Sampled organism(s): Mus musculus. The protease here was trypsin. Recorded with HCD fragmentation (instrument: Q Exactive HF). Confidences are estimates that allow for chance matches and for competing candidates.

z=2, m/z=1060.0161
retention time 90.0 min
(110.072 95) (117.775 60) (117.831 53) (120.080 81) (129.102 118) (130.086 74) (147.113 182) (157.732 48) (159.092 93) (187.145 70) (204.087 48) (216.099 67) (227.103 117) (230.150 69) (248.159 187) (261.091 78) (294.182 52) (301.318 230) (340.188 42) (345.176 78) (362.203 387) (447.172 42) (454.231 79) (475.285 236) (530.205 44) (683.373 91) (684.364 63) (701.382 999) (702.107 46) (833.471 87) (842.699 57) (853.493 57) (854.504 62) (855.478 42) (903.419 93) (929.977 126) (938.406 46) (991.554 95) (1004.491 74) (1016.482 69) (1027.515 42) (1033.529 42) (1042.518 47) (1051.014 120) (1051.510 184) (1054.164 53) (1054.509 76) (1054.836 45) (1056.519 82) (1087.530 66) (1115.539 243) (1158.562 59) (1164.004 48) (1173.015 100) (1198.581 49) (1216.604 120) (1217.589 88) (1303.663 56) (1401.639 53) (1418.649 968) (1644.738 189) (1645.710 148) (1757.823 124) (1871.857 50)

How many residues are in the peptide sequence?
Its length is 17 residues.

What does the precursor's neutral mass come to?
Multiplying (m/z − 1.00728) by 2 gives a neutral mass of 2118.018 Da.

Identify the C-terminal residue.
The residue is lysine (K).

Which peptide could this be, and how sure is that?
MEWWNRLVTSDPEINTK
Match confidence: 99%
Other candidates: none

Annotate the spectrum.
129.102 [y1-H2O] | 130.086 [y1-NH3] | 147.113 [y1] | 159.092 [imm. W] | 216.099 [internal-NT] | 227.103 [internal-PE] | 230.150 [y2-H2O] | 248.159 [y2] | 261.091 [b2] | 340.188 [internal-PEI] | 345.176 [y3-NH3] | 362.203 [y3] | 447.172 [b3] | 454.231 [internal-PEIN] | 475.285 [y4] | 683.373 [y6-H2O] | 684.364 [y6-NH3] | 701.382 [y6] | 929.977 [y15^2+] | 1004.491 [y9] | 1016.482 [b7] | 1051.014 [prec-H2O^2+] | 1051.510 [prec-NH3^2+] | 1115.539 [b8] | 1198.581 [b9-H2O] | 1216.604 [b9] | 1401.639 [b11-NH3] | 1418.649 [b11] | 1644.738 [b13] | 1757.823 [b14] | 1871.857 [b15]

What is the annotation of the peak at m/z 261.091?
You are looking at b2 at m/z 261.091, which corresponds to the first 2 residues (ME), charge 1+.